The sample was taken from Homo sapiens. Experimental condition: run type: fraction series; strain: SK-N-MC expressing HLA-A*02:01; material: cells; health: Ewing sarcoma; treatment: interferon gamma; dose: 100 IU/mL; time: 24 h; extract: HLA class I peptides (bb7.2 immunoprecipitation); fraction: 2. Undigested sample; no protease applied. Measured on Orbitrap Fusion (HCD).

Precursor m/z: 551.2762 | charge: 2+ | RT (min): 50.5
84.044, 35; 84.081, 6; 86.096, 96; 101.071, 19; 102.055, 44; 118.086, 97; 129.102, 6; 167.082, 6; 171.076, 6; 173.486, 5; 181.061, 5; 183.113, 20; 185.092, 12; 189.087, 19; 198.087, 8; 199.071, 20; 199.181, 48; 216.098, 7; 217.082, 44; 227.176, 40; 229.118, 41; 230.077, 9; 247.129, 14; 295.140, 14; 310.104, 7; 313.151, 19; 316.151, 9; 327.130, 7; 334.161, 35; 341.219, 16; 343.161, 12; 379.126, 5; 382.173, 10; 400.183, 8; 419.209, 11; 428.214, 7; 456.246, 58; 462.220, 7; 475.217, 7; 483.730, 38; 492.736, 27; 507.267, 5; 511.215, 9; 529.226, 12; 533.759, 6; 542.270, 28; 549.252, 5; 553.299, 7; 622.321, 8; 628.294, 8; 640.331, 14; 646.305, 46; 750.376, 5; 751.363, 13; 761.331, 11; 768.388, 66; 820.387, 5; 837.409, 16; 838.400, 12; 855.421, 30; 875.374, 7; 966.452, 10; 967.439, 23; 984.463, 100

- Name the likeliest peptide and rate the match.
  ILNDPSQSEV
Reliability: almost certain

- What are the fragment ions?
  84.044 immonium E-H2O
86.096 immonium L/I
101.071 immonium Q
102.055 immonium E
118.086 y1
167.082 int PS-H2O
185.092 int PS
189.087 int SE-CO
198.087 int SQ-H2O
199.071 int SE-H2O
199.181 a2
216.098 int SQ
217.082 int SE
227.176 b2
229.118 y2-H2O
230.077 int ND
247.129 y2
295.140 int PSQ-H2O
313.151 int PSQ
316.151 y3-H2O
327.130 int NDP
334.161 y3
341.219 b3
343.161 int LND
400.183 int PSQS
456.246 b4
462.220 y4
529.226 int PSQSE
542.270 precursor-H2O 2+
549.252 y5
553.299 b5
622.321 b6-H2O
628.294 y6-H2O
640.331 b6
646.305 y6
750.376 b7-H2O
751.363 b7-NH3
761.331 y7
768.388 b7
837.409 b8-H2O
838.400 b8-NH3
855.421 b8
875.374 y8
966.452 b9-H2O
967.439 b9-NH3
984.463 b9

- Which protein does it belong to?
  Proteasome maturation protein (POMP, Q9Y244), residues 117 to 126.

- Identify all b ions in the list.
  b2, b3, b4, b5, b6, b7, b8 and b9.